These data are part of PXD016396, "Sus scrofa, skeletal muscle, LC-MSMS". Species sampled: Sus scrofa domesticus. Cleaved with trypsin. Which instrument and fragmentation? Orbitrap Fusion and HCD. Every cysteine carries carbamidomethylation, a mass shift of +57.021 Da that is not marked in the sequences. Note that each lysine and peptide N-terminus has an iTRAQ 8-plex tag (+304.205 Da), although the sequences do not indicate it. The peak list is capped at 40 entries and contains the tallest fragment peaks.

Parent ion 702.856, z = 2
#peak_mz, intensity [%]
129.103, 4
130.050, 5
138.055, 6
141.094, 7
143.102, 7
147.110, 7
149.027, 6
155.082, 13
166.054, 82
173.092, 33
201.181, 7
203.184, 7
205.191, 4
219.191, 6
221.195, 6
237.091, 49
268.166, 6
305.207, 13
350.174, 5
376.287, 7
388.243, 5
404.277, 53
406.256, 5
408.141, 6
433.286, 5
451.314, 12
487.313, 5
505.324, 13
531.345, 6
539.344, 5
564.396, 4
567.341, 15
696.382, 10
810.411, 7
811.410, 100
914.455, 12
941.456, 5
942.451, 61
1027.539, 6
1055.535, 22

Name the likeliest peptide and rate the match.
VYEDMILAM[Oxidation]
ID confidence: very high

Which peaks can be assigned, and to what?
{"811.410": "b_4", "166.054": "y_1", "942.451": "b_5", "404.277": "b_1", "237.091": "y_2", "173.092": "y_2-CH4SO", "1055.535": "b_6", "567.341": "b_2", "914.455": "a_5", "696.382": "b_3", "376.287": "a_1", "408.141": "internal YED", "1027.539": "a_6", "350.174": "y_3", "539.344": "a_2"}

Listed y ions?
y1, y2 and y3.

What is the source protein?
Myomesin 2 (MYOM2, A0A8D1E6J6), residues 1241 to 1249; it is shared, with other genes numbering 1.

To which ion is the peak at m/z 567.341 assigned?
The peak at m/z 567.341 is b_2: the first 2 residues (VY), charge 1+.

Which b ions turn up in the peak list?
b1, b2, b3, b4, b5 and b6.